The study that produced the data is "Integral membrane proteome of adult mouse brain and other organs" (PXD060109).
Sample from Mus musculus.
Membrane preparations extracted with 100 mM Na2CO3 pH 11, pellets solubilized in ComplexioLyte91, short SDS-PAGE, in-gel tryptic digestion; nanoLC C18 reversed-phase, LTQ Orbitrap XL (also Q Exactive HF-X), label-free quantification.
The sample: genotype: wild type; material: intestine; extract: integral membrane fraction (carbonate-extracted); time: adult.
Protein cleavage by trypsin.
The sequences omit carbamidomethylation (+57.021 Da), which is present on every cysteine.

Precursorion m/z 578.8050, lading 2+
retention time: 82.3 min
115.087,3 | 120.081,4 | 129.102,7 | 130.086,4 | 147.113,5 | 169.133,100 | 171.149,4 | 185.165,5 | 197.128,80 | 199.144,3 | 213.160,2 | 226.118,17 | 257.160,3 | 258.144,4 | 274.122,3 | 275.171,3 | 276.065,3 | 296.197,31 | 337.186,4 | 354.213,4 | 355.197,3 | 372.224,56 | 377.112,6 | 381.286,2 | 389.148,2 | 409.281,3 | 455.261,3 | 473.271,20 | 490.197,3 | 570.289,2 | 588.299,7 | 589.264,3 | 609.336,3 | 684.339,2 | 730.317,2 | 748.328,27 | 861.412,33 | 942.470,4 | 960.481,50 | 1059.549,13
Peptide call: PVVICDTPQK, probability 99%
Modifications: only the fixed ones | Monoisotopic mass: 1155.5958 Da | Precursor error: -0.3 ppm | Cleavages seen: 9 of 9 | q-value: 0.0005 | From protein: Long-chain-fatty-acid--CoA ligase 5 (Acsl5, Q8JZR0)
Ion assignments:
129.102 y1-H2O
130.086 y1-NH3
147.113 y1
169.133 a2
171.149 VV-CO internal
185.165 VI-CO internal
197.128 b2
199.144 VV internal
213.160 VI internal
226.118 PQ internal
257.160 y2-H2O
258.144 y2-NH3
274.122 IC internal
275.171 y2
276.065 CD internal
296.197 b3
354.213 y3-H2O
355.197 y3-NH3
372.224 y3
377.112 CDT internal
381.286 a4
389.148 ICD internal
409.281 b4
455.261 y4-H2O
473.271 y4
490.197 ICDT internal
570.289 parent-NH3++
588.299 y5
684.339 b6
730.317 y6-H2O
748.328 y6
861.412 y7
942.470 y8-H2O
960.481 y8
1059.549 y9